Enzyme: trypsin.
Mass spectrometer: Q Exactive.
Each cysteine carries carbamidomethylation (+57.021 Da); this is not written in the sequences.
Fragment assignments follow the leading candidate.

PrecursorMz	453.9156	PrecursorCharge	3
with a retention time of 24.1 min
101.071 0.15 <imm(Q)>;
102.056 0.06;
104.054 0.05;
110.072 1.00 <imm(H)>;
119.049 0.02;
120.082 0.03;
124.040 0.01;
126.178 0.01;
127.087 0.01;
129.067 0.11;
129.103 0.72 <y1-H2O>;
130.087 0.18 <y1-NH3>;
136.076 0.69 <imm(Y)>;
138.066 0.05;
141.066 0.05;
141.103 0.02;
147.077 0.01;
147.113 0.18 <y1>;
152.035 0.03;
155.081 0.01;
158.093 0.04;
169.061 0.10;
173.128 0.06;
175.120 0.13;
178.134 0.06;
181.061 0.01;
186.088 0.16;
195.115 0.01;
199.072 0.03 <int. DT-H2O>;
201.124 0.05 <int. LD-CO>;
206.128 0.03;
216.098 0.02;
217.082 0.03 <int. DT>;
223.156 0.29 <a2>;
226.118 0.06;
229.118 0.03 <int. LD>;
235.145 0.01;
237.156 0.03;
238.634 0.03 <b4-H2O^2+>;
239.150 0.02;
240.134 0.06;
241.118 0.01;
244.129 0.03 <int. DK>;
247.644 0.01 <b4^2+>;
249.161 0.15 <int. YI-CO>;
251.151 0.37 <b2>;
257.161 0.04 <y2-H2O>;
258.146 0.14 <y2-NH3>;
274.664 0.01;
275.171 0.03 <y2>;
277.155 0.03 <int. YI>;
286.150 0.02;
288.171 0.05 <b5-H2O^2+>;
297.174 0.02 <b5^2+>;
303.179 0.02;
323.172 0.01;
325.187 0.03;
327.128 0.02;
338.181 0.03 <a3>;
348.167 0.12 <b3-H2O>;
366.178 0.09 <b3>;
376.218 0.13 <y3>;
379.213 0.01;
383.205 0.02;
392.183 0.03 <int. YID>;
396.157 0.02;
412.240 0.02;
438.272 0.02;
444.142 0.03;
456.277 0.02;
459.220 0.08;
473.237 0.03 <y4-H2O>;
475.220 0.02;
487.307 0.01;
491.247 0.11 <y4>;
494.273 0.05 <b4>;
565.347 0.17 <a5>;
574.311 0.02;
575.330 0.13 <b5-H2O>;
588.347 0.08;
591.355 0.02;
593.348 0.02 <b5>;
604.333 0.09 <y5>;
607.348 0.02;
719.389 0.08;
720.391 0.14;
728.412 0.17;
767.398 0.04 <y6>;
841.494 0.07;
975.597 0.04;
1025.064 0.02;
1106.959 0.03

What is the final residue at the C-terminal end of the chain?
K (lysine).

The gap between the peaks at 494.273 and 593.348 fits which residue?
The residue mass of valine (V) is 99.068, which matches the gap of 99.075.

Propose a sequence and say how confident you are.
HLDKVYIDTQK, 0.99

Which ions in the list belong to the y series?
y1, y2, y3, y4, y5 and y6.

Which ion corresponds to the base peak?
m/z: 110.072 | Ion: imm(H) | Description: the immonium ion of histidine

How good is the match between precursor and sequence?
The computed m/z is 453.9137; the error is therefore +4.1 ppm.